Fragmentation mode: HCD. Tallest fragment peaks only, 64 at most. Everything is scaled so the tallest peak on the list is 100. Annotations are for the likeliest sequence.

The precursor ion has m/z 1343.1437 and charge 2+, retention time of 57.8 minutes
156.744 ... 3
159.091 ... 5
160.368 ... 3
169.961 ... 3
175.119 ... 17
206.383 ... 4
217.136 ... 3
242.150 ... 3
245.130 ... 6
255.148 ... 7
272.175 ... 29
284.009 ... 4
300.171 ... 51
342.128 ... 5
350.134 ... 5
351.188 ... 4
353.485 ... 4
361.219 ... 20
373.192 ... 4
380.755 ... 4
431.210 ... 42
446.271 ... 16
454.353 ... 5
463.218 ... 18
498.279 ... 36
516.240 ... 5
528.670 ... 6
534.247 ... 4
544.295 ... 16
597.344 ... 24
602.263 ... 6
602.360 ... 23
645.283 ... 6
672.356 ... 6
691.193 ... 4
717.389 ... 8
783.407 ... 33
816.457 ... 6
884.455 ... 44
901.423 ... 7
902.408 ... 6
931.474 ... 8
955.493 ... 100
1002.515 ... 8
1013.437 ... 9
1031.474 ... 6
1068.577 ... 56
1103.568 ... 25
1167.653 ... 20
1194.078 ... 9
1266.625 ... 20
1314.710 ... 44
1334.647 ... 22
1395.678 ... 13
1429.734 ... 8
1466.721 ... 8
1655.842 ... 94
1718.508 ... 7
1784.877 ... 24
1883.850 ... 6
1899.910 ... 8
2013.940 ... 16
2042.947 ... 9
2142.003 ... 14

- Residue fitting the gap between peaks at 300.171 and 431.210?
  The interval measures 131.039 and matches methionine (M), residue mass 131.040.

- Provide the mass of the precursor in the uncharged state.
  2684.273 Da, i.e. (m/z − 1.00728) × 2.

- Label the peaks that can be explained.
  W immonium = 159.09; y1 = 175.12; internal LM-CO = 217.14; internal LQ = 242.15; internal LM = 245.13; a2 = 272.18; b2 = 300.17; internal DEP = 342.13; y3 = 361.22; internal MLQ = 373.19; b3 = 431.21; y4 = 498.28; b4 = 544.30; y5 = 597.34; b5 = 672.36; y7 = 783.41; y8 = 884.46; b7 = 901.42; y9 = 955.49; b8-NH3 = 1013.44; y10 = 1068.58; y11 = 1167.65; y12 = 1314.71; precursor-NH3^2+ = 1334.65; y13 = 1429.73; y15 = 1655.84; y16 = 1784.88; y17 = 1899.91; y18 = 2013.94; y19 = 2142.00

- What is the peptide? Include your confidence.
  WLMLQNDEPEDFVIATGEVHSVR
Estimated confidence: probable, 90%

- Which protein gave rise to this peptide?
  GDP-mannose 4,6 dehydratase (GMDS, O60547), residues 260 to 282.

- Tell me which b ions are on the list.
  b2, b3, b4, b5 and b7.